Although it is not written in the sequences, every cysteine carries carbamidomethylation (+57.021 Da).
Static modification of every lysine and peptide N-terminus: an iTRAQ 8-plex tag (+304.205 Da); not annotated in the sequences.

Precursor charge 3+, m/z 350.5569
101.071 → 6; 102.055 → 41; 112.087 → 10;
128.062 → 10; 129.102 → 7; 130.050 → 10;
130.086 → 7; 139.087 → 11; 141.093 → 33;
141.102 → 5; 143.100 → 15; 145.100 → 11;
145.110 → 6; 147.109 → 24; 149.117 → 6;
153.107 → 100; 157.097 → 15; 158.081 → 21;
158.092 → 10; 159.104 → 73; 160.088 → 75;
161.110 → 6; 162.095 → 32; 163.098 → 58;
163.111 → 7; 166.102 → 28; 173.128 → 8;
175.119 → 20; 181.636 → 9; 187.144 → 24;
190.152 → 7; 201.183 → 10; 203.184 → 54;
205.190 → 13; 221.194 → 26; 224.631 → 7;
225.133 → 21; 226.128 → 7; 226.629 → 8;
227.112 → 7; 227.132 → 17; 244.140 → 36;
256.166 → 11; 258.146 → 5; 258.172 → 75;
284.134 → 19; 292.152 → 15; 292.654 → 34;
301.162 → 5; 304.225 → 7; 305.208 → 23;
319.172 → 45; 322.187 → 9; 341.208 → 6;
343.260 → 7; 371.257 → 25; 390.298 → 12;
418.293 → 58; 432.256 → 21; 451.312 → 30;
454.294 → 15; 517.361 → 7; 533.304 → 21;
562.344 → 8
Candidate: IVTIGSR
Chance of being right: 0.95
Could also be: n/a
Molecular formula: C39[13C]7H84N13[15N]O13
Explained intensity: 24%
Bonds covered: 5 of 6
Source protein: Short-chain dehydrogenase/reductase family oxidoreductase (MAE_14650, B0JU99)
Protein positions: 131-137
Residues the ladder does not order: G5-S6
Marked peaks:
- 112.087: immonium R-NH3
- 158.092: y1-NH3
- 160.088: y3++
- 175.119: y1
- 244.140: y2-H2O
- 258.146: IGS internal
- 301.162: y3-H2O
- 319.172: y3
- 390.298: a1
- 418.293: b1
- 432.256: y4
- 517.361: b2
- 533.304: y5

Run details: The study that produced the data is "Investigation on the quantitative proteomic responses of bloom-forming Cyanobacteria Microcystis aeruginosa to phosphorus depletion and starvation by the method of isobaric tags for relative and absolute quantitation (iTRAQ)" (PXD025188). The sample was prepared from Microcystis aeruginosa. Sample conditions: strain: FACHB-905; material: cells; medium: BG-11 with varied phosphorus; time: 7 days; mixed conditions: phosphorus 5.4 mg/L (2 replicates), 0.054 mg/L (3 replicates), 0 mg/L (3 replicates); fraction: SCX fraction 5. Protein digestion was performed with trypsin. Spectra were recorded on Q Exactive HF using HCD fragmentation.